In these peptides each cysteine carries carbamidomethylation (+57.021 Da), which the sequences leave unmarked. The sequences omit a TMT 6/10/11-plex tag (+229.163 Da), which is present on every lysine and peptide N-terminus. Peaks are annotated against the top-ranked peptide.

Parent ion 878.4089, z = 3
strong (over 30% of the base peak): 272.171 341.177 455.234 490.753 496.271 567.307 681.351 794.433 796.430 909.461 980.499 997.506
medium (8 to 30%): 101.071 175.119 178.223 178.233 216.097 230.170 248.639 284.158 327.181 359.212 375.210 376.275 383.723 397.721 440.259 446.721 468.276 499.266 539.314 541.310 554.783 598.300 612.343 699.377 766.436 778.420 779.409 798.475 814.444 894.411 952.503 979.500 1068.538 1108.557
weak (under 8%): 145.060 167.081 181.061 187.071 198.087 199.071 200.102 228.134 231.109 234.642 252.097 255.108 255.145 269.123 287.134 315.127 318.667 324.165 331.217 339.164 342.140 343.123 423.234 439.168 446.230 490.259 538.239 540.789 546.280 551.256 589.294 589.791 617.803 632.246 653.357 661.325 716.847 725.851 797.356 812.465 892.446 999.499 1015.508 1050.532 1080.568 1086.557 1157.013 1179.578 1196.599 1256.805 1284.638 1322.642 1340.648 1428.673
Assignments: 175.119 is y1 +R, 272.171 is y2 +P, 439.168 is y3 +S[Phospho], 538.239 is y4 +V, 797.356 is y7 +SAT, 894.411 is y8 +P, 359.212 is b1 +E, 496.271 is b2 +H, 248.639 is b2 2+, 567.307 is b3 +A, 284.158 is b3 2+, 681.351 is b4 +N, 341.177 is b4 2+, 794.433 is b5 +I, 397.721 is b5 2+, 909.461 is b6 +D, 455.234 is b6 2+, 980.499 is b7 +A, 490.753 is b7 2+, 1108.557 is b8 +Q, 554.783 is b8 2+, 598.300 is b9 2+ +S, 255.145 is y2-NH3, 440.259 is y4-H3PO4, 541.310 is y5-H3PO4, 612.343 is y6-H3PO4, 699.377 is y7-H3PO4, 796.430 is y8-H3PO4, 997.506 is y10-H3PO4, 1068.538 is y11-H3PO4, 1196.599 is y12-H3PO4, 1340.648 is y14-H3PO4, 446.230 is b6-H2O 2+, 446.721 is b6-NH3 2+, 589.294 is b9-H2O 2+, 589.791 is b9-NH3 2+, 617.803 is b10-H2O 2+, 661.325 is b11-H2O 2+, 331.217 is a1, 468.276 is a2, 539.314 is a3, 653.357 is a4, 766.436 is a5, 952.503 is a7, 1080.568 is a8, 145.060 is internal-SG, 187.071 is internal-DA, 198.087 is internal-QS-H2O, 200.102 is internal-AQ, 216.097 is internal-QS, 228.134 is internal-NI, 269.123 is internal-AQS-H2O, 287.134 is internal-AQS, 315.127 is internal-DAQ, 101.071 is immonium Q, 230.170 is whole tag
Rank 1: EHANIDAQSGSQASNPSATVS[Phospho]PR (confidence 99%)
Modifications: phosphorylation on S21 | Formula: C101[13C]4H171N33[15N]O43P | Monoisotopic mass: 2632.2081 Da | Mass error: -1.2 ppm | Intensity explained: 82% | Protein: NAD-dependent protein deacetylase sirtuin-2 (Sirt2, Q5RJQ4) | Position in protein: 310-332 | Species: Rattus norvegicus | Precursor neutral mass: 2632.205 Da

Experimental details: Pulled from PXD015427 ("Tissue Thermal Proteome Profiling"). The sample derives from Rattus norvegicus. The protease used was trypsin. Precursors were fragmented using HCD; instrument: Q Exactive.